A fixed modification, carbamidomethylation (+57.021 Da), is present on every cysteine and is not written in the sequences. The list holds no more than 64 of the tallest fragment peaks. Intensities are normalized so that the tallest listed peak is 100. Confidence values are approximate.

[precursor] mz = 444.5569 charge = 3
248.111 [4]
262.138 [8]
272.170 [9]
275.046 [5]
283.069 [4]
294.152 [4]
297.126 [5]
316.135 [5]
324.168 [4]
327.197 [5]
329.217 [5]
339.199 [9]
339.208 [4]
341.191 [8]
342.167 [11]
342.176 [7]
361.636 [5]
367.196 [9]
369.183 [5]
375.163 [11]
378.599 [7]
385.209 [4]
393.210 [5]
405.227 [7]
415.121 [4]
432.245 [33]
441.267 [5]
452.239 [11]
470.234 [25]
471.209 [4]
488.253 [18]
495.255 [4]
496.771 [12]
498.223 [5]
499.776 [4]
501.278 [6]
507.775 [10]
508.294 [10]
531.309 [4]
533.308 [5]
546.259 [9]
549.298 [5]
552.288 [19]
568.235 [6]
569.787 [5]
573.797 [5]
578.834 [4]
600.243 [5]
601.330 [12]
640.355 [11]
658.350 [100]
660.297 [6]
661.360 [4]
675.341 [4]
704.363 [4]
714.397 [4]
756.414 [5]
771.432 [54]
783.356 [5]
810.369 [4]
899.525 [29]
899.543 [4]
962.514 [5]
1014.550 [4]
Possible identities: {"DAMDKLGLESPR": "99%"}
Formula: C55H94N16O20S
Theoretical neutral mass: 1330.6551 Da
Mass error: -4.7 ppm
Matched intensity: 46%
Backbone bonds with an ion: 6 of 11
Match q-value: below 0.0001
Protein match: Carbamoyl phosphate synthase large chain (carB, Q9A4D6)
Peaks accounted for: 272.17 [y2], 341.19 [y3-H2O], 342.18 [y3-NH3], 415.12 [b4-H2O], 441.27 [y8-H2O²⁺], 470.23 [y4-H2O], 471.21 [y4-NH3], 488.25 [internal MDKL], 507.78 [y9²⁺], 601.33 [y5], 658.35 [y6], 771.43 [y7], 899.53 [y8], 1014.55 [y9]

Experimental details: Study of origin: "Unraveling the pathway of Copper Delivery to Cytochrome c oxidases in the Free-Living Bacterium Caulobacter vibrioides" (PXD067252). Organism(s): Caulobacter vibrioides NA1000. The digestion used trypsin. What were the spectra measured on? timsTOF Pro.